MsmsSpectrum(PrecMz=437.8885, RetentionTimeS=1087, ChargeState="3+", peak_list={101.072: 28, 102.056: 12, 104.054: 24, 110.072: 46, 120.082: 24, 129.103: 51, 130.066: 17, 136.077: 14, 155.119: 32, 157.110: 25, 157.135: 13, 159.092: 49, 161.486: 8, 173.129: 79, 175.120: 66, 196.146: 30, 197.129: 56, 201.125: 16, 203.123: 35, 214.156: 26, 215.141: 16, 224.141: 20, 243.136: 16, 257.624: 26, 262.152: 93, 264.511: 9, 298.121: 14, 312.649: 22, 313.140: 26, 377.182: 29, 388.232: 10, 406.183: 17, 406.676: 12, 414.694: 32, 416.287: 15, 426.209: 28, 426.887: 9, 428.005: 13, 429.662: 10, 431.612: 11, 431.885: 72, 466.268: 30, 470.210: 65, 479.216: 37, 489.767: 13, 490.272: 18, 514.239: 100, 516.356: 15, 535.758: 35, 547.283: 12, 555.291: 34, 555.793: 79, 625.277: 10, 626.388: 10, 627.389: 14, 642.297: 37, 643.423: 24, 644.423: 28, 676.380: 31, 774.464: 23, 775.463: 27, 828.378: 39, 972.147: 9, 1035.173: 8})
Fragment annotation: 514.239 -> y4, 262.152 -> y2, 431.885 -> p-H2O^3, 175.120 -> y1, 470.210 -> y7-H2O^2, 159.092 -> imm(W), 110.072 -> imm(H), 828.378 -> y6, 479.216 -> y7^2, 642.297 -> y5, 535.758 -> y8^2, 414.694 -> y6^2, 466.268 -> b4-H2O, 377.182 -> y3, 101.072 -> a1, 313.140 -> y5-NH3^2, 257.624 -> y4^2, 214.156 -> a2, 157.110 -> y1-H2O, 312.649 -> y5-H2O^2, 224.141 -> b2-H2O, 406.183 -> y6-NH3^2, 243.136 -> internal-LE, 215.141 -> internal-LE-CO, 102.056 -> imm(E), 625.277 -> y5-NH3
Proposed sequence: QLLEWQHDSR
Conf.: secure
Formula: C57H86N18O18 | Calculated monoisotopic mass: 1310.6367 Da | Matched intensity: 53% | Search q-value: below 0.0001 | Protein match: GTP diphosphokinase (DEACI_2374, A0A8S0XXG4) | Location: 360-369 | Taxon: Acididesulfobacillus acetoxydans

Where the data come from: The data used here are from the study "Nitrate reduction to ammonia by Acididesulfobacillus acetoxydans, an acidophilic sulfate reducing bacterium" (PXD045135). The sample originates from Acididesulfobacillus acetoxydans. Conditions of this sample: strain: DSM 29876; material: cells; medium: anoxic basal medium with glycerol and yeast extract; time: mid-exponential phase; treatment: nitrate as electron acceptor (20 mM nitrate). Enzyme used for proteolysis: trypsin. Peptides were fragmented with HCD and the spectra were recorded on Orbitrap Exploris 480.